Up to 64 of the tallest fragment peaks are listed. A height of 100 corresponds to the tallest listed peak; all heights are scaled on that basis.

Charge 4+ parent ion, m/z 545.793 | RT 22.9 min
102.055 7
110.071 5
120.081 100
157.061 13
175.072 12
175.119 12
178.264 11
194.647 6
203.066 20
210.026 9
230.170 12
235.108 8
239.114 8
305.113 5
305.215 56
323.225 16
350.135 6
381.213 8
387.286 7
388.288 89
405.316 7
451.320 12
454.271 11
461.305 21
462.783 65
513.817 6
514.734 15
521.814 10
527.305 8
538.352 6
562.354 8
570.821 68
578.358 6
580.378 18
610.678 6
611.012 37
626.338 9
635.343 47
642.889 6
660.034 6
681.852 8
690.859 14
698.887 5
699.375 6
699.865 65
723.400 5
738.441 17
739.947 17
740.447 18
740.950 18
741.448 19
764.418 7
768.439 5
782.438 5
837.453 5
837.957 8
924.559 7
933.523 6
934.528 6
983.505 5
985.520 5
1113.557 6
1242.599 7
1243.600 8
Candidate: SDFK(tmtpro)EESEPGYK(tmtpro)R, secure, 99%
Molecular formula: C84[13C]14H152N20[15N]4O31; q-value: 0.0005; Species: Mus musculus; Order not fixed by the main ion series: S1-D2, P9-K12
Peaks accounted for:
102.06 E immonium
120.08 F immonium
175.07 a2
175.12 y1
203.07 b2
305.22 intact tag
350.14 b3
454.27 y5-NH3 2+
462.78 y5 2+
527.31 y6 2+
562.35 int(K(tmtpro)E)
570.82 y7 2+
580.38 int(FK(tmtpro))
611.01 y10 3+
626.34 y8-H2O 2+
635.34 y8 2+
660.03 y11 3+
690.86 y9-H2O 2+
699.87 y9 2+
782.44 b4
924.56 y5

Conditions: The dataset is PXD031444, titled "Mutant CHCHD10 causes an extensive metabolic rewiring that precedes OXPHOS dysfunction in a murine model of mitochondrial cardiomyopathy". The sample derives from Mus musculus. Sample conditions: material: heart. The proteins underwent trypsin digestion. Note that the data were acquired on Orbitrap Fusion Lumos with HCD fragmentation.